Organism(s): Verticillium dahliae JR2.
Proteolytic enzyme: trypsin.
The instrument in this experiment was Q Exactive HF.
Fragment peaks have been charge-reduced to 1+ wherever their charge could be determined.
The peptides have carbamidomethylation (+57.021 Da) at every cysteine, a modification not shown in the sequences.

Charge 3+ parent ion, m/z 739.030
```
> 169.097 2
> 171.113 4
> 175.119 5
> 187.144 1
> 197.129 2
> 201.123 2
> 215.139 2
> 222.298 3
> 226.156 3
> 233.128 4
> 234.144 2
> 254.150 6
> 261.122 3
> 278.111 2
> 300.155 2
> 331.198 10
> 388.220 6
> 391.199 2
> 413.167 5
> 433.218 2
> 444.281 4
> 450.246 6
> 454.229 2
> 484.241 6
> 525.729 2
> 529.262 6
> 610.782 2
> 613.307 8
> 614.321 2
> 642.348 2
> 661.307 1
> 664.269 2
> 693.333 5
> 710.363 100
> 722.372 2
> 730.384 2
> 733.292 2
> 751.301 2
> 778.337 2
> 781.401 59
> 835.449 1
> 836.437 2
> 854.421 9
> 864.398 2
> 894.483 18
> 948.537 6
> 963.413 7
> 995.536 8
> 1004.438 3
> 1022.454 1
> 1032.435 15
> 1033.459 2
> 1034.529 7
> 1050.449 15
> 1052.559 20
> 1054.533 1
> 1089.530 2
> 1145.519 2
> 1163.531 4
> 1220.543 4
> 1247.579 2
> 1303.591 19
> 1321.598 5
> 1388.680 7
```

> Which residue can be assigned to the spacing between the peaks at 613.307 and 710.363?
With a residue mass of 97.053, proline (P) matches the gap of 97.056.

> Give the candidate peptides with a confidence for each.
LGEPEHDGGASLGTIAPYFQR
P(correct): 99%

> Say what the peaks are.
internal-AP (169.097) | b2 (171.113) | y1 (175.119) | internal-TI-28 (187.144) | internal-TI-18 (197.129) | internal-SL (201.123) | internal-TI (215.139) | internal-PY-28 (233.128) | internal-PY (261.122) | b3 (300.155) | y6^2 (391.199) | internal-GEPE (413.167) | y3-17 (433.218) | y3 (450.246) | b11^2 (525.729) | b13^2 (610.782) | y4 (613.307) | b14^2 (661.307) | y5-17 (693.333) | y5 (710.363) | b7 (778.337) | y6 (781.401) | y7 (894.483) | b10 (963.413) | y8 (995.536) | a11 (1022.454) | b11-18 (1032.435) | y9-18 (1034.529) | b11 (1050.449) | y9 (1052.559) | b12-18 (1145.519) | b12 (1163.531) | b13 (1220.543) | b14-18 (1303.591) | b14 (1321.598)

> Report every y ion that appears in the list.
y1, y3, y4, y5, y6, y7, y8 and y9.

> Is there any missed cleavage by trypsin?
Count: 0.